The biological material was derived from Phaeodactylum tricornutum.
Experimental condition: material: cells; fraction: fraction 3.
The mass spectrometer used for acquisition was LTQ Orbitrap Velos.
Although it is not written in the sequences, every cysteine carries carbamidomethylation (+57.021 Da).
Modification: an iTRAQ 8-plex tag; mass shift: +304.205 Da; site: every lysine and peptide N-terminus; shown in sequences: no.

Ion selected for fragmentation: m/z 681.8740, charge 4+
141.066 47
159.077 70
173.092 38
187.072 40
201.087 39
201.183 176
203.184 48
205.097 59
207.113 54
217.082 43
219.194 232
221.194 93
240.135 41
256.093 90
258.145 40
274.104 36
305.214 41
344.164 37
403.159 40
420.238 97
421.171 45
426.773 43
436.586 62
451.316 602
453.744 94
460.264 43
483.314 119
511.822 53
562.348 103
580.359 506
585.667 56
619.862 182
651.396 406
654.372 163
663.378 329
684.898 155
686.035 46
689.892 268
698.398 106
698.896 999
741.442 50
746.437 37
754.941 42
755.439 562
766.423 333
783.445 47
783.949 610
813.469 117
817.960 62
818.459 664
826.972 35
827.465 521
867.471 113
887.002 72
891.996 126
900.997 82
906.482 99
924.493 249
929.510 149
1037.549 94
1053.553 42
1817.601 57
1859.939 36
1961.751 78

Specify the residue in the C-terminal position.
Lysine [K].

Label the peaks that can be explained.
| m/z | ion |
|---|---|
| 451.32 | y1 |
| 580.36 | y2 |
| 651.40 | y3 |
| 766.42 | y4 |
| 867.47 | y5 |
| 924.49 | y6 |
| 420.24 | b1 |
| 426.77 | b2++ |
| 483.31 | b3++ |
| 511.82 | b4++ |
| 619.86 | b6++ |
| 663.38 | b7++ |
| 698.90 | b8++ |
| 755.44 | b9++ |
| 783.95 | b10++ |
| 827.47 | b11++ |
| 901.00 | b12++ |
| 929.51 | b13++ |
| 1037.55 | b15++ |
| 562.35 | y2-H2O |
| 906.48 | y6-H2O |
| 453.74 | y6-H2O++ |
| 1053.55 | y7-H2O |
| 654.37 | b7-H2O++ |
| 689.89 | b8-H2O++ |
| 746.44 | b9-H2O++ |
| 818.46 | b11-H2O++ |
| 892.00 | b12-H2O++ |
| 141.07 | int. SA-H2O |
| 159.08 | int. SA |
| 173.09 | int. AE-CO |
| 187.07 | int. DA |
| 201.09 | int. AE |
| 205.10 | int. FG |
| 217.08 | int. SE |
| 240.14 | int. IGS-H2O |
| 256.09 | int. GSE-H2O |
| 258.15 | int. IGS |
| 274.10 | int. GSE |
| 421.17 | int. FGTD |
| 305.21 | tag ion |

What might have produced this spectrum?
DKIGSESALGSFGTDAEK (firm, 99%)